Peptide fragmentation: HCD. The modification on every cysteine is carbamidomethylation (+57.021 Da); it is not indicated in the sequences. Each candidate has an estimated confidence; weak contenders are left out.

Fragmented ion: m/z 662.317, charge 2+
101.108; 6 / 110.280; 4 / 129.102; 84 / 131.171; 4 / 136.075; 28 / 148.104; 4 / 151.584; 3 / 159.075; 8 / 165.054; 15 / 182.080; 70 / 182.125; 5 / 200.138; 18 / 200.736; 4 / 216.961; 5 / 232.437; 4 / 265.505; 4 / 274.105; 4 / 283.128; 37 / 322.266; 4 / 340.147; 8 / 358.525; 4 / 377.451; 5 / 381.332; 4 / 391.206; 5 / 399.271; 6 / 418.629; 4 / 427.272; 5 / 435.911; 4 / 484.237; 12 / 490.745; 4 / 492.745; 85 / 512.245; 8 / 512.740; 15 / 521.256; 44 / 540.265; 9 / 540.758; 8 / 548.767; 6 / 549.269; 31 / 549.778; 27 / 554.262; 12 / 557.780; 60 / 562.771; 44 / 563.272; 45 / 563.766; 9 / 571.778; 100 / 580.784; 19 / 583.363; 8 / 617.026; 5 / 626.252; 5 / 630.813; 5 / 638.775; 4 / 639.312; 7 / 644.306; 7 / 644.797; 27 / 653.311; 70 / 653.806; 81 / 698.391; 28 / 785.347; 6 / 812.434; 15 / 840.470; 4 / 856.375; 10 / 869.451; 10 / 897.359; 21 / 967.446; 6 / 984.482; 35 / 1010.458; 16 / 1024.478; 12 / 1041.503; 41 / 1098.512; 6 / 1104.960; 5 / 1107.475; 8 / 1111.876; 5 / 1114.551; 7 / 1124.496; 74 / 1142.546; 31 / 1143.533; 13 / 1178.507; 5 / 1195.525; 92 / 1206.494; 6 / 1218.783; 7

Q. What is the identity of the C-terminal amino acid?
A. Tyrosine (Y).

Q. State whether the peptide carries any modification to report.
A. None to report.

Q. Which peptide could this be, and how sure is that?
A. KANIRDNGDGTY [secure, 99%]

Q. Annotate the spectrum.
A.
182.08 → y1
283.13 → y2
340.15 → y3
897.36 → y8
1010.46 → y9
1124.50 → y10
1195.53 → y11
200.14 → b2
583.36 → b5
698.39 → b6
812.43 → b7
869.45 → b8
984.48 → b9
492.75 → b9^2+
1041.50 → b10
521.26 → b10^2+
1142.55 → b11
571.78 → b11^2+
1107.48 → y10-17
1178.51 → y11-17
967.45 → b9-17
484.24 → b9-17^2+
1024.48 → b10-17
512.25 → b10-18^2+
512.74 → b10-17^2+
562.77 → b11-18^2+
563.27 → b11-17^2+
101.11 → a1
1114.55 → a11
653.31 → precursor-18^2+
653.81 → precursor-17^2+
159.08 → int GT
274.11 → int DGT
136.08 → immonium Y

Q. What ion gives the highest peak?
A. m/z 571.778 corresponds to b11^2+, i.e. the first 11 residues (KANIRDNGDGT), charge 2+.